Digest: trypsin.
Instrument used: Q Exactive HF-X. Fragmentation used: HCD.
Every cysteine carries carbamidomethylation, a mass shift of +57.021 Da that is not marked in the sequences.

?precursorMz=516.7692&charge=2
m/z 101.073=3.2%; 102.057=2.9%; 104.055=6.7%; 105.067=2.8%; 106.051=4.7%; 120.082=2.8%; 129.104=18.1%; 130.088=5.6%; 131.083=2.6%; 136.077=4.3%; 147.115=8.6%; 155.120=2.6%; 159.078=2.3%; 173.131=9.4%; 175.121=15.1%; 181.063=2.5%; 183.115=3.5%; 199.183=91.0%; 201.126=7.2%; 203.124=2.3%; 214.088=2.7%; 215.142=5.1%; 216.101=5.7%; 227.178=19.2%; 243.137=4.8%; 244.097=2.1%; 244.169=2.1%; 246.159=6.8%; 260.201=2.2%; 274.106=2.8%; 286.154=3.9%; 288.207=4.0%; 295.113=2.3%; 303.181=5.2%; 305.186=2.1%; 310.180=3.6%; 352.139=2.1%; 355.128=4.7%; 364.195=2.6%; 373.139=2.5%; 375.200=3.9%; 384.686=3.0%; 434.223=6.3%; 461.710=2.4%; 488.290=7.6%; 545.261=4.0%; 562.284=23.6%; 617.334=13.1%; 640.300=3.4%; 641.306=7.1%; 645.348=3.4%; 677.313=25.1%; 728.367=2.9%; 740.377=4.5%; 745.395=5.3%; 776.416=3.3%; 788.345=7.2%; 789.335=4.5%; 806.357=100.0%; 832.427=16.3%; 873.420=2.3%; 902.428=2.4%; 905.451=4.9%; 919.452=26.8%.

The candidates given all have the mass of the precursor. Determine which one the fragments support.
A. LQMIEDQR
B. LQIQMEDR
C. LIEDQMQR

C, which is LIEDQMQR.

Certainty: 0.99
Assignments: [(175.121, "y1+"), (303.181, "y2+"), (434.223, "y3+"), (562.284, "y4+"), (677.313, "y5+"), (806.357, "y6+"), (227.178, "b2+"), (286.154, "y2-NH3+"), (545.261, "y4-NH3+"), (788.345, "y6-H2O+"), (789.335, "y6-NH3+"), (199.183, "a2+"), (215.142, "int. IE-CO"), (216.101, "int. DQ-CO"), (243.137, "int. IE"), (244.097, "int. DQ"), (355.128, "int. EDQ-H2O"), (373.139, "int. EDQ"), (101.073, "Q immonium"), (102.057, "E immonium"), (104.055, "M immonium")]